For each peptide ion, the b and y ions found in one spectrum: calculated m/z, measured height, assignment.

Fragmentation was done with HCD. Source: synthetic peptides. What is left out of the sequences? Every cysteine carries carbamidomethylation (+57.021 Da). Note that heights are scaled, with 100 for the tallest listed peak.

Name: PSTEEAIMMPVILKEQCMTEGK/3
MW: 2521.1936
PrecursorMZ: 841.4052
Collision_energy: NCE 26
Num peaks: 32
147.113 6 y1
185.092 38 b2
204.134 25 y2
286.140 19 b3
333.177 6 y3
415.182 38 b4
434.225 12 y4
544.225 31 b5
555.750 19 y9 2+
612.292 6 y10 2+
615.262 44 b6
668.834 19 y11 2+
725.296 12 y6
728.346 31 b7
766.894 81 y13 2+
832.414 75 y14 2+
853.354 12 y7
859.387 31 b8
897.935 100 y15 2+
954.477 88 y16 2+
982.397 38 y8
989.995 100 y17 2+
1054.517 69 y18 2+
1110.492 44 y9
1119.038 38 y19 2+
1169.562 75 y20 2+
1186.548 12 b11
1213.078 50 y21 2+
1223.576 25 y10
1336.660 12 y11
1532.781 44 y13
1663.822 6 y14

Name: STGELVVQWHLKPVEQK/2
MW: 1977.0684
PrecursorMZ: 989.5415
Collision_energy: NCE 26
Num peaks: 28
275.171 19 y2
375.151 17 b4
404.214 10 y3
488.235 16 b5
569.288 16 b10 2+
587.304 27 b6
600.335 100 y5
686.372 10 b7
696.393 22 y11 2+
728.430 42 y6
745.928 17 y12 2+
802.470 30 y13 2+
814.430 7 b8
841.514 19 y7
895.502 29 y15 2+
916.489 31 b16 2+
946.025 4 y16 2+
978.573 47 y8
1000.510 14 b9
1137.569 26 b10
1164.652 47 y9
1250.653 51 b11
1292.711 44 y10
1378.748 81 b12
1391.779 68 y11
1490.848 16 y12
1574.869 12 b14
1703.911 40 b15

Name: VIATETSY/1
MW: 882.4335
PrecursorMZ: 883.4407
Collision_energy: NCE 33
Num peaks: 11
182.081 19 y1
213.160 100 b2
269.113 34 y2
284.197 57 b3
370.161 24 y3
385.245 29 b4
499.203 5 y4
514.287 11 b5
600.251 4 y5
615.335 5 b6
671.288 2 y6

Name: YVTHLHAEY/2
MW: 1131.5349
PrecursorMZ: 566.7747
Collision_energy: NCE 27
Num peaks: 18
182.081 73 y1
263.139 100 b2
364.187 11 b3
376.198 16 b6 2+
382.161 8 y3
385.185 4 y6 2+
411.716 16 b7 2+
435.709 14 y7 2+
476.238 20 b8 2+
501.246 10 b4
519.220 37 y4
614.330 15 b5
632.304 15 y5
751.389 12 b6
769.363 10 y6
822.426 8 b7
870.410 23 y7
951.468 2 b8

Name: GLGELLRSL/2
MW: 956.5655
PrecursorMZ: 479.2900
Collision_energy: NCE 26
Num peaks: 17
132.102 3 y1
171.113 46 b2
219.134 9 y2
228.134 17 b3
301.205 5 y5 2+
357.177 13 b4
375.235 24 y3
394.237 3 y7 2+
413.743 2 b8 2+
450.779 4 y8 2+
488.319 46 y4
583.345 1 b6
601.403 50 y5
730.446 12 y6
739.446 5 b7
787.467 100 y7
826.478 2 b8

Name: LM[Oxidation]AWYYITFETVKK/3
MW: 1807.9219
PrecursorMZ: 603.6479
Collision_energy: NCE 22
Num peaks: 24
147.113 5 y1
261.127 23 b2
275.208 3 y2
332.164 5 b3
374.276 1 y3
376.221 3 y6 2+
426.745 12 y7 2+
475.324 4 y4
483.287 4 y8 2+
518.243 2 b4
564.819 5 y9 2+
646.350 7 y10 2+
681.307 12 b5
739.390 15 y11 2+
751.435 15 y6
774.909 100 y12 2+
831.915 2 b13 2+
844.370 22 b6
848.426 25 y13 2+
852.483 32 y7
957.454 4 b7
965.567 5 y8
1128.630 4 y9
1291.693 2 y10